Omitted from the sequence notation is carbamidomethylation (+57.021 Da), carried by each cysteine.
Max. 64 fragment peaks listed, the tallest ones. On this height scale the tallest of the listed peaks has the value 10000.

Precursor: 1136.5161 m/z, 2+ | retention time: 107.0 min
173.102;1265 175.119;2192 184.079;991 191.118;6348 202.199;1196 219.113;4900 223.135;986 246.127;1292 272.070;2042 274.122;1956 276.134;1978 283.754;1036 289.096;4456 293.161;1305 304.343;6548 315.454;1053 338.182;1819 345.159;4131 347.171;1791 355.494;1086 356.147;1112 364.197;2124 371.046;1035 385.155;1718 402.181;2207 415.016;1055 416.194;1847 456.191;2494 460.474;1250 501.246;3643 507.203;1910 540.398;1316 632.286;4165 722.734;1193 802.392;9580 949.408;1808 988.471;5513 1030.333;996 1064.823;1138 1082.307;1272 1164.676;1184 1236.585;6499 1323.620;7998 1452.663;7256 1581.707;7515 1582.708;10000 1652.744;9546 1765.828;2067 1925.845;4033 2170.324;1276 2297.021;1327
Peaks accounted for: y1+ 175.119; y2+ 338.182; y3+ 501.246; y4+ 632.286; y6+ 802.392; y7+ 988.471; y9+ 1236.585; y10+ 1323.620; y11+ 1452.663; y12+ 1581.707; y13+ 1652.744; y14+ 1765.828; y15+ 1925.845; b2+ 219.113; b3+ 347.171; b4+ 507.203; b8+ 949.408; a2+ 191.118; CL-CO internal 246.127; CL internal 274.122; FQ internal 276.134; QC internal 289.096; CLA internal 345.159; QCL internal 402.181; y12+ isotope 1582.708
Match: AFQCLAEESTFWGLMYYR (high)
Modifications: only the fixed ones | Molecular formula: C105H146N24O29S2 | Calculated monoisotopic mass: 2271.0129 Da | Mass error: +2.1 ppm | Explained intensity: 74% | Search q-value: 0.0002 | Order taken from the database: A1-F2, T10-F11, G13-L14

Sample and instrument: The protein sample was treated with trypsin for digestion. Instrument: Q Exactive.